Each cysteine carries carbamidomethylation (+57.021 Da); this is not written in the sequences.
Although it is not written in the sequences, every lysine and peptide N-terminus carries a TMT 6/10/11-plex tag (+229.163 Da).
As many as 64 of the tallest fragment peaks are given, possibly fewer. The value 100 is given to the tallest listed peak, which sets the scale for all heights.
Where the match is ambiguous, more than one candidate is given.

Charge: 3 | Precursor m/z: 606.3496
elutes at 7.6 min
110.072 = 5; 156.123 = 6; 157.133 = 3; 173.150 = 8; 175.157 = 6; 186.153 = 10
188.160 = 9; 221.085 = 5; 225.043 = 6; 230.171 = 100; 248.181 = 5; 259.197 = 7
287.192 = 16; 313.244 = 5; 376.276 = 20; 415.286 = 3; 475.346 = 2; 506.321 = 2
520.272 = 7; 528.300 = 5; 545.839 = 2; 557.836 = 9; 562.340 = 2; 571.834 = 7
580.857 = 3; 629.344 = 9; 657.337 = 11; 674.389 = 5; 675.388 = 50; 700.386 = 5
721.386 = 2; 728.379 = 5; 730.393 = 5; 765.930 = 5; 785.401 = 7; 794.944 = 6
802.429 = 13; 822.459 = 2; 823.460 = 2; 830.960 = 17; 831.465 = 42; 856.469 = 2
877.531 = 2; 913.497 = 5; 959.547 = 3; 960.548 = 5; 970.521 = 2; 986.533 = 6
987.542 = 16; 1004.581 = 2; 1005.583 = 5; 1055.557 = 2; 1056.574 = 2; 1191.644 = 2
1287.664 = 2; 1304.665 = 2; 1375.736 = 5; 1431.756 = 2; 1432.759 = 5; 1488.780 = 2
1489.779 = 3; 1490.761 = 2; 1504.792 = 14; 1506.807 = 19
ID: GPSGEAGKP(ox)GEK
Conf.: 90%
Next best: -
Modifications: oxidation on P9; Elemental formula: C70[13C]12H136N17[15N]3O25; Mass error: -1.6 ppm; Explained intensity: 46%; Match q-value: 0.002; From protein: Collagen alpha-2(I) chain isoform X1 (col1a2, Q6IQX2); Protein positions: 489-500; Protein's organism: Danio rerio; Measured neutral mass: 1816.027 Da; Order not shown by the fragments: P2-G4, G10-E11
Assigned peaks: tag ion (230.17) | y(4) (675.39) | y(1) (376.28) | b(1) (287.19) | b(5) (657.34) | a(5) (629.34) | a(1) (259.20) | b(8)²⁺ (571.83) | b(7) (785.40) | b(4) (528.30) | y(11)²⁺ (765.93) | b(6) (728.38) | a(6) (700.39) | y(7)²⁺ (580.86) | b(11)²⁺ (721.39) | y(3) (562.34)

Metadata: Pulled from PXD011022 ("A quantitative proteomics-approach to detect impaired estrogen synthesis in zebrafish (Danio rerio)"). Organism(s): Danio rerio. Peptides were generated by digestion with trypsin. Spectra from Q Exactive.